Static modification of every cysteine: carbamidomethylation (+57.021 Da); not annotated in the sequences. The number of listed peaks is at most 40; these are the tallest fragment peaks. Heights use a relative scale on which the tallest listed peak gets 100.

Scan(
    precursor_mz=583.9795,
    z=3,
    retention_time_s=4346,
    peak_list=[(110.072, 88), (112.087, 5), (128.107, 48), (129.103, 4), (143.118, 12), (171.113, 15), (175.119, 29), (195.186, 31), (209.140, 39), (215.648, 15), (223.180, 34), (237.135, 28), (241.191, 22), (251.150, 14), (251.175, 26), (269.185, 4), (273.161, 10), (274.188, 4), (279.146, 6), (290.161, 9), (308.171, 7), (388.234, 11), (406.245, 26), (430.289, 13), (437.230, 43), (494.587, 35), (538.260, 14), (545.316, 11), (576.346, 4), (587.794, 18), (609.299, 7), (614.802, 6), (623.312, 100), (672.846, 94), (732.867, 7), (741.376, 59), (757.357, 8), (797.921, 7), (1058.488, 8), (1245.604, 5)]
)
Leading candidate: [+42.0106]-LLHVAVSDVNDDVRR
Est. probability: 80%
Measured neutral mass: 1748.917 Da
Interpreted peaks: 110.072 is immonium H | 112.087 is immonium R-NH3 | 128.107 is a_1 | 143.118 is VA-CO internal | 171.113 is VA internal | 175.119 is y_1 | 209.140 is HV-CO internal | 215.648 is y_3++ | 237.135 is HV internal | 241.191 is a_2 | 251.150 is LH internal | 251.175 is b_2-H2O | 269.185 is b_2 | 273.161 is y_4++ | 308.171 is HVA internal | 388.234 is b_3-H2O | 406.245 is b_3 | 430.289 is y_3 | 437.230 is y_7++ | 494.587 is y_13+++ | 538.260 is y_9++ | 545.316 is y_4 | 576.346 is b_5 | 587.794 is y_10++ | 614.802 is y_11-NH3++ | 623.312 is y_11++ | 672.846 is y_12++ | 732.867 is y_13-NH3++ | 741.376 is y_13++ | 757.357 is y_6-NH3 | 797.921 is y_14++ | 1058.488 is y_9-NH3

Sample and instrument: This one is from Homo sapiens. Sample conditions: strain: HCT116; material: cells; genotype: PSMD6-EGFP-3xFLAG knock-in (homozygous); treatment: formaldehyde cross-linking 0.2%; extract: anti-FLAG pull-down, FLAG peptide elution. The proteins had been digested by trypsin. Instrument: Q Exactive, HCD.